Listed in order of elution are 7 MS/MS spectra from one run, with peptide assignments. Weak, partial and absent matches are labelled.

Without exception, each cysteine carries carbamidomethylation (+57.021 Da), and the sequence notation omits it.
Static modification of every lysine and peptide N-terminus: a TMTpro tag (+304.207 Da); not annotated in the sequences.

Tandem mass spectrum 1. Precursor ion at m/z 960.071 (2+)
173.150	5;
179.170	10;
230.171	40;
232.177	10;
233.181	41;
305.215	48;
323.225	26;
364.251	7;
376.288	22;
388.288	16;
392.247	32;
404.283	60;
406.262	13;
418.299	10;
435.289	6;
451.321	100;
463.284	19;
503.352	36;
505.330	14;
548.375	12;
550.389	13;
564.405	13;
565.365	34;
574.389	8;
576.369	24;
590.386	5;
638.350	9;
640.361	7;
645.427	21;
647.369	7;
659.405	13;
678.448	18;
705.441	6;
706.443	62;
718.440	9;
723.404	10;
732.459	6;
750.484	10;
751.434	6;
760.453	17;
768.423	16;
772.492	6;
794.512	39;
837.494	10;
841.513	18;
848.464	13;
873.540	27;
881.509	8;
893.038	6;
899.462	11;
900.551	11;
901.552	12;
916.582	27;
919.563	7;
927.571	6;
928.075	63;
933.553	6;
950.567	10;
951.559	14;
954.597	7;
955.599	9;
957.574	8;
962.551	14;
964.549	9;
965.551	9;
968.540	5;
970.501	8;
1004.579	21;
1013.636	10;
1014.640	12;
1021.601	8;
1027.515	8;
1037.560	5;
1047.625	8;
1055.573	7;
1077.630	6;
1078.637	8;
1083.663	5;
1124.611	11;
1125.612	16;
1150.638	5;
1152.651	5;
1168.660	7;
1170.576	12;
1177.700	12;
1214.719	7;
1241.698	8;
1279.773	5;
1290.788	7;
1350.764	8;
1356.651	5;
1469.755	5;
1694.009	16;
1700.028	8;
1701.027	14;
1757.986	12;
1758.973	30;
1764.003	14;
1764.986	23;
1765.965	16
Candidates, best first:
  SLAM[Oxidation]LQLYINK isolated at M+1 99%
Modified residues: oxidation on M4; Formula: C75[13C]14H150N16[15N]4O23S; Share of listed intensity explained: 33%; Species: Homo sapiens
Interpreted peaks:
* 451.321 = y1
* 565.365 = y2
* 678.448 = y3
* 841.513 = y4
* 954.597 = y5
* 392.247 = b1
* 505.330 = b2
* 576.369 = b3
* 723.404 = b4
* 964.549 = b6
* 1077.630 = b7
* 659.405 = b4-CH4SO
* 772.492 = b5-CH4SO
* 900.551 = b6-CH4SO
* 1013.636 = b7-CH4SO
* 364.251 = a1
* 548.375 = a3
* 927.571 = prec-CH4SO++
* 950.567 = prec-H2O++
* 305.215 = intact tag
* 901.552 = b6-CH4SO isotope
* 928.075 = prec-CH4SO++ isotope
* 955.599 = y5 isotope
* 965.551 = b6 isotope
* 1014.640 = b7-CH4SO isotope
* 1078.637 = b7 isotope

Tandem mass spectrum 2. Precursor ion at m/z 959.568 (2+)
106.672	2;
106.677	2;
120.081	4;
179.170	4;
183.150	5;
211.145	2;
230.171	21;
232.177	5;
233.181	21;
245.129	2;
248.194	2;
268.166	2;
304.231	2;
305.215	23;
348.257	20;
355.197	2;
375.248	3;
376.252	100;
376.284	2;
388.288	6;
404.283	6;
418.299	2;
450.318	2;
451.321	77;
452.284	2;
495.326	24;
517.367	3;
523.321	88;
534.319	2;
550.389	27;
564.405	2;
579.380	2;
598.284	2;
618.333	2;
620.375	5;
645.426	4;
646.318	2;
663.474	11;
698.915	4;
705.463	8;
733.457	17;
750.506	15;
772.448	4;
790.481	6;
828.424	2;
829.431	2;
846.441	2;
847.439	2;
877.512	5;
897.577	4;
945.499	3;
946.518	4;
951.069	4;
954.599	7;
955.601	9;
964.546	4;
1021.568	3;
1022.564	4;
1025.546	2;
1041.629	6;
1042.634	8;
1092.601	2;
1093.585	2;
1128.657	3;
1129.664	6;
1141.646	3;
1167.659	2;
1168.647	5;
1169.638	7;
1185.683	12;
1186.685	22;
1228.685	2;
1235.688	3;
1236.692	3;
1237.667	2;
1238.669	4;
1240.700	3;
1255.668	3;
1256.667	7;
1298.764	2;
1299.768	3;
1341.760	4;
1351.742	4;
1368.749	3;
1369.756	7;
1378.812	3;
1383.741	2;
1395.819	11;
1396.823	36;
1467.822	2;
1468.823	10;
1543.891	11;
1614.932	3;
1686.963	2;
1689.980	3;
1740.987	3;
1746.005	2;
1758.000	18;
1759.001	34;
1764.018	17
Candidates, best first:
  AFPIGSSGFSLVK 99%
Modified residues: only the fixed ones; Formula: C78[13C]14H146N16[15N]4O23; Share of listed intensity explained: 58%; Species: Homo sapiens
Interpreted peaks:
* 451.321 = y1
* 550.389 = y2
* 663.474 = y3
* 750.506 = y4
* 897.577 = y5
* 954.599 = y6
* 1041.629 = y7
* 1128.657 = y8
* 1185.683 = y9
* 1298.764 = y10
* 1395.819 = y11
* 376.252 = b1
* 523.321 = b2
* 620.375 = b3
* 733.457 = b4
* 790.481 = b5
* 877.512 = b6
* 964.546 = b7
* 1021.568 = b8
* 1255.668 = b10
* 1368.749 = b11
* 1467.822 = b12
* 1237.667 = b10-H2O
* 348.257 = a1
* 495.326 = a2
* 705.463 = a4
* 183.150 = internal PI-CO
* 211.145 = internal PI
* 245.129 = internal FP
* 268.166 = internal PIG
* 355.197 = internal PIGS
* 120.081 = F immonium
* 305.215 = intact tag
* 1042.634 = y7 isotope

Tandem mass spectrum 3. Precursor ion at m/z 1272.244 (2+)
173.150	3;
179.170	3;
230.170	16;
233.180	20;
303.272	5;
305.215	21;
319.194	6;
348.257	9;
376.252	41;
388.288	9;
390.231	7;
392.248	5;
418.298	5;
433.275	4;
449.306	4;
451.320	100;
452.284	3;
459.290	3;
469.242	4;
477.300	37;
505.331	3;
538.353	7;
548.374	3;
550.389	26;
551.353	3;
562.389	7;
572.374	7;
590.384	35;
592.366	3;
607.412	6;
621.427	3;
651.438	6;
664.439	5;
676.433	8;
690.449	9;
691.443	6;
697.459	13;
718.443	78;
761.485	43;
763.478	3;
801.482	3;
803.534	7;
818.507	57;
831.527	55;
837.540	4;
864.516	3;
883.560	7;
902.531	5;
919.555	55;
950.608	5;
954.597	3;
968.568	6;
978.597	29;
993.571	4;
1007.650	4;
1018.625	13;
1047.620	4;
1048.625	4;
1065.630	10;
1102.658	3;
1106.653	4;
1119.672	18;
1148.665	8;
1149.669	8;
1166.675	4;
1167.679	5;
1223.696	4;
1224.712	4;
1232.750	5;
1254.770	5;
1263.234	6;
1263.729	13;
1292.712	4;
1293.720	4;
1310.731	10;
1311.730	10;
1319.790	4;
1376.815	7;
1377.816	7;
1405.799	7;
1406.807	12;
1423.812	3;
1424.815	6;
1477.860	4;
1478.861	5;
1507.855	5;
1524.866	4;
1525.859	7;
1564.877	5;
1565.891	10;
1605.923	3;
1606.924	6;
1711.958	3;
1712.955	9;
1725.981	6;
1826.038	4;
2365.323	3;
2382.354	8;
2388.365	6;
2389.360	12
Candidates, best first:
  ATLQIFSTGSITVTGPNVK isolated at M+1 99%
Modified residues: only the fixed ones; Formula: C102[13C]14H194N24[15N]4O34; Share of listed intensity explained: 77%; Species: Homo sapiens
Interpreted peaks:
* 451.320 = y1
* 550.389 = y2
* 761.485 = y4
* 818.507 = y5
* 919.555 = y6
* 1018.625 = y7
* 1119.672 = y8
* 1232.750 = y9
* 1319.790 = y10
* 1376.815 = y11
* 1477.860 = y12
* 1564.877 = y13
* 1711.958 = y14
* 376.252 = b1
* 477.300 = b2
* 590.384 = b3
* 718.443 = b4
* 831.527 = b5
* 978.597 = b6
* 1065.630 = b7
* 1166.675 = b8
* 1223.696 = b9
* 1310.731 = b10
* 1423.812 = b11
* 1524.866 = b12
* 801.482 = y5-NH3
* 902.531 = y6-NH3
* 459.290 = b2-H2O
* 572.374 = b3-H2O
* 1047.620 = b7-H2O
* 1148.665 = b8-H2O
* 1292.712 = b10-H2O
* 1405.799 = b11-H2O
* 1605.923 = b13-H2O
* 348.257 = a1
* 449.306 = a2
* 562.389 = a3
* 690.449 = a4
* 803.534 = a5
* 1263.234 = prec-NH3++
* 305.215 = intact tag
* 1048.625 = b7-H2O isotope
* 1149.669 = b8-H2O isotope
* 1167.679 = b8 isotope
* 1263.729 = prec-NH3++ isotope
* 1293.720 = b10-H2O isotope
* 1311.730 = b10 isotope
* 1377.816 = y11 isotope
* 1406.807 = b11-H2O isotope
* 1424.815 = b11 isotope
* 1478.861 = y12 isotope
* 1525.859 = b12 isotope
* 1565.891 = y13 isotope
* 1606.924 = b13-H2O isotope
* 1712.955 = y14 isotope

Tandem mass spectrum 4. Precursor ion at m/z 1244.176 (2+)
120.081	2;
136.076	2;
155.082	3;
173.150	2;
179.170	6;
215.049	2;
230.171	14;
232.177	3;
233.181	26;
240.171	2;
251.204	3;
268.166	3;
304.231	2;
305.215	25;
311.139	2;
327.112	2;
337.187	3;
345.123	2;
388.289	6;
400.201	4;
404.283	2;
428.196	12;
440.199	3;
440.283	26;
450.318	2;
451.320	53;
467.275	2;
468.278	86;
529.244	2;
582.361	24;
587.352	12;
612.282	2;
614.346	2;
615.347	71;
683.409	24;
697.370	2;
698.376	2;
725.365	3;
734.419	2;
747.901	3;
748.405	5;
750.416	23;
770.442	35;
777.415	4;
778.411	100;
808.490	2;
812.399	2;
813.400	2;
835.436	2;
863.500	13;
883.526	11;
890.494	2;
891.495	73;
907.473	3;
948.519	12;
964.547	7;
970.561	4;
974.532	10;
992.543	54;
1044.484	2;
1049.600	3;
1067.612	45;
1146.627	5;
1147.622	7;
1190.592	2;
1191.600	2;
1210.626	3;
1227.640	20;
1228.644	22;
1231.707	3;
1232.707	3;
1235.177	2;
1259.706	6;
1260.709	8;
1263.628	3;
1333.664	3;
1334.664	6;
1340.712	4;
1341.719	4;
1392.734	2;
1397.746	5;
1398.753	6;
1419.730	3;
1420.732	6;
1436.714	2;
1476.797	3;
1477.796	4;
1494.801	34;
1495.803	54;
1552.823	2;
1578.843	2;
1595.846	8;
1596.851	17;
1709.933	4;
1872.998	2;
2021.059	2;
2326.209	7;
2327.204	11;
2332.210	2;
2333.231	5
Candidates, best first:
  YFYITPGICPSLSTMK isolated at M+1 99%
Modified residues: only the fixed ones; Formula: C103[13C]14H182N20[15N]4O30S2; Share of listed intensity explained: 83%; Species: Homo sapiens
Interpreted peaks:
* 451.320 = y1
* 582.361 = y2
* 683.409 = y3
* 770.442 = y4
* 883.526 = y5
* 970.561 = y6
* 1067.612 = y7
* 1227.640 = y8
* 1397.746 = y10
* 1494.801 = y11
* 747.901 = y11++
* 1595.846 = y12
* 468.278 = b1
* 615.347 = b2
* 778.411 = b3
* 891.495 = b4
* 992.543 = b5
* 1146.627 = b7
* 1259.706 = b8
* 1419.730 = b9
* 1049.600 = y7-H2O
* 1210.626 = y8-NH3
* 1476.797 = y11-H2O
* 974.532 = b5-H2O
* 440.283 = a1
* 587.352 = a2
* 750.416 = a3
* 863.500 = a4
* 964.547 = a5
* 1231.707 = a8
* 155.082 = internal PG
* 268.166 = internal PGI
* 311.139 = internal FY
* 327.112 = internal CPS-H2O
* 345.123 = internal CPS
* 428.196 = internal PGIC
* 612.282 = internal PGICPS
* 120.081 = F immonium
* 136.076 = Y immonium
* 305.215 = intact tag
* 748.405 = y11++ isotope
* 1147.622 = b7 isotope
* 1228.644 = y8 isotope
* 1232.707 = a8 isotope
* 1260.709 = b8 isotope
* 1398.753 = y10 isotope
* 1420.732 = b9 isotope
* 1477.796 = y11-H2O isotope
* 1495.803 = y11 isotope
* 1596.851 = y12 isotope

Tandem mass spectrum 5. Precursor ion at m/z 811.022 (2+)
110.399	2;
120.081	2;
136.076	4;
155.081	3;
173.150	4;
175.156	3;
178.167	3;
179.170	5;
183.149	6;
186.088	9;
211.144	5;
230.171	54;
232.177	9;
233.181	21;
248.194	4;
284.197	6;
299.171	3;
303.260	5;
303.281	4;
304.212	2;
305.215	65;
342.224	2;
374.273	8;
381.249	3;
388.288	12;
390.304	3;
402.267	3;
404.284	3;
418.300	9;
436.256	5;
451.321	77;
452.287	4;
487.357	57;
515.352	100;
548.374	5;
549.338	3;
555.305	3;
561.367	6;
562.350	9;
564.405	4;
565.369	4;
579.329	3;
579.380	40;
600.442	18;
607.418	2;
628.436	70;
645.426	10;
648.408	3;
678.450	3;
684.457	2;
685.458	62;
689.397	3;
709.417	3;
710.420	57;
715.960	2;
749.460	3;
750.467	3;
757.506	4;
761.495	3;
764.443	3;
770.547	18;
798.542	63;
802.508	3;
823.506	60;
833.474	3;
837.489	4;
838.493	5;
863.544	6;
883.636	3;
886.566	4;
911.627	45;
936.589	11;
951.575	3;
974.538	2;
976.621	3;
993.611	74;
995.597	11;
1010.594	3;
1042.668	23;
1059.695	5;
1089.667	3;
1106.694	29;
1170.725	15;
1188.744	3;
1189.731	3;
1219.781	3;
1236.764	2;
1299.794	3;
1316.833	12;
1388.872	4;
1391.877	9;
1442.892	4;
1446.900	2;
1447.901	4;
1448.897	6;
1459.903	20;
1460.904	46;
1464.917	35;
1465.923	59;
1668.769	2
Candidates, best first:
  PIIGILMQK 99%
Modified residues: only the fixed ones; Formula: C63[13C]14H135N13[15N]4O17S; Share of listed intensity explained: 64%; Species: Homo sapiens
Interpreted peaks:
* 451.321 = y1
* 579.380 = y2
* 710.420 = y3
* 823.506 = y4
* 936.589 = y5
* 993.611 = y6
* 1106.694 = y7
* 1219.781 = y8
* 402.267 = b1
* 515.352 = b2
* 628.436 = b3
* 685.458 = b4
* 798.542 = b5
* 911.627 = b6
* 1042.668 = b7
* 1170.725 = b8
* 561.367 = y2-H2O
* 562.350 = y2-NH3
* 1089.667 = y7-NH3
* 374.273 = a1
* 487.357 = a2
* 600.442 = a3
* 770.547 = a5
* 883.636 = a6
* 802.508 = prec-NH3++
* 284.197 = internal IIG
* 305.215 = intact tag

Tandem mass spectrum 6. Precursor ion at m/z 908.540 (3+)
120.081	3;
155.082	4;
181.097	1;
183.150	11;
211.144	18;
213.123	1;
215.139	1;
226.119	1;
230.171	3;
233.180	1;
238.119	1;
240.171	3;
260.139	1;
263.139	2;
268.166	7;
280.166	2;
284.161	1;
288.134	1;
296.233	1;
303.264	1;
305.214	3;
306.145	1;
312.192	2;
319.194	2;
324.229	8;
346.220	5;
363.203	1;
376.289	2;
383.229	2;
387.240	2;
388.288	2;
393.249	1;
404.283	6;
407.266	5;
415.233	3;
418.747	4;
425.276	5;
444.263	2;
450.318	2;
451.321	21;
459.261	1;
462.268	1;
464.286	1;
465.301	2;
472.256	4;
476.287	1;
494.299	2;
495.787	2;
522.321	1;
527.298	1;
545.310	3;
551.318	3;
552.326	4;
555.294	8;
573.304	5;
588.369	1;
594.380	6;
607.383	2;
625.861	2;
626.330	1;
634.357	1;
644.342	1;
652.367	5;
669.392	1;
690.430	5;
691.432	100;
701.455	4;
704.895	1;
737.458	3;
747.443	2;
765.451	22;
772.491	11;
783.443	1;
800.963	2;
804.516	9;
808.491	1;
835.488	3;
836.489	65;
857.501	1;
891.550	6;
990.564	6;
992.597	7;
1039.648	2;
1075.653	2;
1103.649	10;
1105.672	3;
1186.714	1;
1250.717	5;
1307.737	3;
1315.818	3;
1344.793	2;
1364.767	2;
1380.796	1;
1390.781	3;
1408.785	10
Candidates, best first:
  VM[Oxidation]TIAPGLFGTPLLTSLPE[Methyl]K 90%
Modified residues: oxidation on M2 and methylation on E19; Formula: C114[13C]14H213N23[15N]4O34S; Share of listed intensity explained: 82%; Species: Homo sapiens
Interpreted peaks:
* 451.321 = y1
* 594.380 = y2
* 691.432 = y3
* 346.220 = y3++
* 804.516 = y4
* 891.550 = y5
* 992.597 = y6
* 1105.672 = y7
* 1315.818 = y9
* 404.283 = b1
* 551.318 = b2
* 652.367 = b3
* 765.451 = b4
* 836.489 = b5
* 990.564 = b7
* 1103.649 = b8
* 1250.717 = b9
* 1307.737 = b10
* 1408.785 = b11
* 588.369 = b3-CH4SO
* 634.357 = b3-H2O
* 701.455 = b4-CH4SO
* 747.443 = b4-H2O
* 772.491 = b5-CH4SO
* 1039.648 = b8-CH4SO
* 1186.714 = b9-CH4SO
* 1344.793 = b11-CH4SO
* 1390.781 = b11-H2O
* 376.289 = a1
* 737.458 = a4
* 808.491 = a5
* 1075.653 = a8
* 1380.796 = a11
* 155.082 = internal PG
* 183.150 = internal PL-CO
* 211.144 = internal PL
* 215.139 = internal TI
* 226.119 = internal APG
* 268.166 = internal PGL
* 288.134 = internal FGT-H2O
* 306.145 = internal FGT
* 312.192 = internal TPL
* 324.229 = internal PLL
* 383.229 = internal TIAP
* 415.233 = internal PGLF
* 425.276 = internal TPLL
* 472.256 = internal PGLFG
* 573.304 = internal PGLFGT
* 120.081 = F immonium
* 305.214 = intact tag

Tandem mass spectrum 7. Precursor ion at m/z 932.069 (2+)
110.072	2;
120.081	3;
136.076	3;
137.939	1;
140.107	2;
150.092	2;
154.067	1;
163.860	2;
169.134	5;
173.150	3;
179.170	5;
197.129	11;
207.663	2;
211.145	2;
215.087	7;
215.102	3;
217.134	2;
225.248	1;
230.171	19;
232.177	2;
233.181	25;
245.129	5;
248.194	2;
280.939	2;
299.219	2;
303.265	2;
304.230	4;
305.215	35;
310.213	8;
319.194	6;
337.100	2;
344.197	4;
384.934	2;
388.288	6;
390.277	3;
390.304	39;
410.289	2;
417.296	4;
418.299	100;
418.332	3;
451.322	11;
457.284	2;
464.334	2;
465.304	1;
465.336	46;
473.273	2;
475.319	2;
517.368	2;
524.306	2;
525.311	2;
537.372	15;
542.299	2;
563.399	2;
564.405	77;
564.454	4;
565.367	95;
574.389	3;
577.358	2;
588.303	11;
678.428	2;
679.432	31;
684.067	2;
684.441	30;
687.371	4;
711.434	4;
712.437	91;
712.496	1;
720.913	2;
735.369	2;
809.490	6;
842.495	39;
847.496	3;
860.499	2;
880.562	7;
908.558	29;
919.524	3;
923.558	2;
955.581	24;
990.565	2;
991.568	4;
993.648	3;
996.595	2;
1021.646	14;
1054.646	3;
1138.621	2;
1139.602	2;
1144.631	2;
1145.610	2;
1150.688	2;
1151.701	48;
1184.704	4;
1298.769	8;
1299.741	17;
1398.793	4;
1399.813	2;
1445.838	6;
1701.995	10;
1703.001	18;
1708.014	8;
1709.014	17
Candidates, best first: not identified

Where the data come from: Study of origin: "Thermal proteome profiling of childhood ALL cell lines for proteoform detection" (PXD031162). Sample from Homo sapiens. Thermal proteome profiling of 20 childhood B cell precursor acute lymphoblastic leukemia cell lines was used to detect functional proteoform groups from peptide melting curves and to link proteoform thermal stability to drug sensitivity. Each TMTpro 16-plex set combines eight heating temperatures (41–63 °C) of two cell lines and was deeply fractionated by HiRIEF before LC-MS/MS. Cells heated 3 min at 8 temperatures (41–63 °C), freeze-thaw lysis, soluble fraction digested with Lys-C/trypsin, TMTpro 16-plex labeled (two cell lines per set), HiRIEF fractionation (pI 3-10), nanoLC C18 on Q Exactive HF, DDA top5 HCD. Sample details: material: cells; health: childhood B cell precursor acute lymphoblastic leukemia; extract: soluble protein after heat treatment; fraction: 56. Peptides were generated by digestion with trypsin. Instrument: Q Exactive HF; fragmentation: HCD.